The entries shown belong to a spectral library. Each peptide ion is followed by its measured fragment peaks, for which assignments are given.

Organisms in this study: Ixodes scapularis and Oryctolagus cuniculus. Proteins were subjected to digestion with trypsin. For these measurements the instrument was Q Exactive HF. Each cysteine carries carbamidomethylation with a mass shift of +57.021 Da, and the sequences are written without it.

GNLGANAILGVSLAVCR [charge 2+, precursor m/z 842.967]
120.082;27 / 122.082;51 / 129.103;25 / 136.077;35
159.114;53 / 166.088;23 / 171.078;12 / 173.130;25
175.120;12 = y1 / 183.151;20 / 187.109;51 / 189.089;17
201.125;19 / 211.146;21 / 241.193;15 / 242.151;11 = internal LGA
265.156;22 / 268.168;14 / 270.146;42 / 279.136;61
280.168;23 / 321.158;22 / 325.153;13 = b4-NH3 / 335.150;15 = y2
354.277;21 / 357.181;17 / 363.206;17 / 366.169;12
381.216;13 / 434.220;15 = y3 / 465.216;34 / 465.718;42
467.362;15 / 505.257;17 = y4 / 510.237;21 = b6-NH3 / 522.257;23
564.249;16 / 580.449;30 / 581.273;29 = b7-NH3 / 598.296;13 = b7
649.342;14 / 677.330;12 / 694.359;21 = b8-NH3 / 704.332;12
705.378;52 = y6 / 790.385;13 / 804.446;20 = y7 / 814.351;17
815.352;28 / 816.345;27 / 831.369;42 / 832.375;69
833.372;72 / 861.467;98 = y8 / 974.554;100 = y9 / 1027.481;12
1042.512;19 / 1043.516;29 / 1087.640;37 = y10 / 1110.567;15
1112.541;13 / 1158.688;17 = y11 / 1213.576;12 / 1272.712;16 = y12
Match confidence: confident

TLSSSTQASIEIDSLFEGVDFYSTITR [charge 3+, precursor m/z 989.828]
211.145;8 / 215.141;7 = b2 / 219.114;4 / 244.094;4
246.182;4 / 276.168;9 = y2 / 277.120;5 / 282.182;15
308.092;6 / 334.142;16 = internal FEG / 339.207;5 / 357.216;5
387.206;4 / 389.253;4 = y3 / 395.270;4 / 405.181;10
466.304;8 / 476.215;9 / 476.273;12 / 490.301;15 = y4
514.805;11 / 544.284;4 / 550.330;7 / 573.272;5
577.335;26 = y5 / 589.291;6 / 595.349;11 / 644.307;21
687.337;4 = b7-H2O / 690.408;9 / 705.347;4 = b7 / 709.388;5
718.344;13 / 740.399;33 = y6 / 757.386;11 / 758.382;12 = b8-H2O
765.404;4 / 796.428;4 / 805.387;4 / 818.461;11
886.433;18 / 887.469;30 = y7 / 904.449;8 / 938.537;4
958.492;11 = b10-H2O / 1002.493;47 = y8 / 1028.606;100 / 1037.567;9
1069.528;4 / 1087.528;4 = b11-H2O / 1090.591;4 / 1099.644;57
1101.589;11 / 1105.555;8 = b11 / 1115.586;5 / 1158.584;36 = y10
1212.726;8 / 1269.762;15 / 1287.629;11 = y11 / 1356.775;9
1434.699;9 = y12 / 1470.832;4 / 1670.851;4 / 3023.526;4
Match confidence: confident

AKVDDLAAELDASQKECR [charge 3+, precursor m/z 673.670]
147.114;12 / 175.120;32 = y1 / 183.114;11 = b2-NH3 / 199.182;45
200.141;52 = b2 / 201.125;12 / 204.136;11 / 226.121;14
227.177;26 / 232.076;12 / 240.136;15 / 256.167;18 = internal LAA
281.199;14 = b3-H2O / 284.198;10 / 299.210;21 = b3 / 330.132;19 = internal VDD
334.142;23 / 335.150;39 = y2 / 339.205;16 / 344.147;12 = internal DDL
353.223;15 / 371.194;11 = internal DLAA / 375.201;15 / 393.179;16
404.198;34 = y6^2 / 414.237;15 = b4 / 415.184;14 = internal DDLA / 418.158;14
439.714;19 = y7^2 / 464.196;18 = y3 / 553.769;13 = y9^2 / 577.262;20
592.290;24 = y4 / 615.269;18 / 649.991;10 = y17^3 / 650.326;17 = b13^2
653.808;18 = y11^2 / 655.305;18 / 665.338;13 / 675.347;36
681.309;14 / 689.333;17 = y12^2 / 689.826;15 / 706.304;44
713.385;13 = b7 / 720.354;13 = y5 / 745.874;18 = y13^2 / 803.371;14
807.384;31 = y6 / 819.398;15 / 839.420;10 / 860.899;38 = y15^2
876.411;100 / 910.435;55 = y16^2 / 913.466;11 = b9 / 929.457;16
975.474;24 / 993.450;50 = y8 / 1106.534;38 = y9 / 1118.573;10
1119.541;70 / 1235.577;21 = y10 / 1306.609;25 = y11 / 1307.633;13
Match confidence: confident